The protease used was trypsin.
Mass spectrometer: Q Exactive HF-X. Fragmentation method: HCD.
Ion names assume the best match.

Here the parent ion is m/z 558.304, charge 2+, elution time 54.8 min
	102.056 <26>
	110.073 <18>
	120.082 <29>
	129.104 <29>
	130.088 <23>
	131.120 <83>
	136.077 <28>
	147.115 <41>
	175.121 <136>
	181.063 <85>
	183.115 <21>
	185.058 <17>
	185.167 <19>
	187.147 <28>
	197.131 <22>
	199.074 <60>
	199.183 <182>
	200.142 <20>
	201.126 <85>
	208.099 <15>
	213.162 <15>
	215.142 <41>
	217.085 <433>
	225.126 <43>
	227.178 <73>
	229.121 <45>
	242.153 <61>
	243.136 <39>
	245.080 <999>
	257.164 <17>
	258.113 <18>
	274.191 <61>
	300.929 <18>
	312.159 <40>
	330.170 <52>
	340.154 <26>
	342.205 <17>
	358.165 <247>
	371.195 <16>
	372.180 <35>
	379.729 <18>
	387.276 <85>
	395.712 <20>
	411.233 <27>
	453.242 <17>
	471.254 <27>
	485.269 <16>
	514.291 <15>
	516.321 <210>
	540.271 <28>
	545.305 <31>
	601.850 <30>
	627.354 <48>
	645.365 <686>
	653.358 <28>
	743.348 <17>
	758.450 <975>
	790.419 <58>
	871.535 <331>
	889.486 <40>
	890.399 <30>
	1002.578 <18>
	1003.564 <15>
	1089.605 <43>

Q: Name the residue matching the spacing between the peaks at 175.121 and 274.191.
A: The spacing of 99.070 matches valine (V), whose residue mass is 99.068.

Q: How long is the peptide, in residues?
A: 9 amino acid residues.

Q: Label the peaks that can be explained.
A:
175.121 y1 +R
274.191 y2 +V
387.276 y3 +L
516.321 y4 +E
645.365 y5 +E
758.450 y6 +I
379.729 y6^2+
871.535 y7 +I
245.080 b2 +DE
358.165 b3 +I
471.254 b4 +I
257.164 y2-NH3
627.354 y5-H2O
340.154 b3-H2O
453.242 b4-H2O
217.085 a2
330.170 a3
185.167 int LV-CO
199.183 int II-CO
213.162 int LV
215.142 int EI-CO
225.126 int EI-H2O
227.178 int II
243.136 int EI
342.205 int ELV
372.180 int IEE
485.269 int EIIE
102.056 immonium E

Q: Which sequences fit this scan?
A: DEIIEELVR
Confidence in the match: strong
Probably co-isolated: LQEVLSLVHLETYK, 3+, precursor 557.99. Ions: y1 147.115, b2 242.153, b3 371.195, y4 540.271, y5 653.358, y6 790.419, y7 889.486, y8 1002.578, y9 1089.605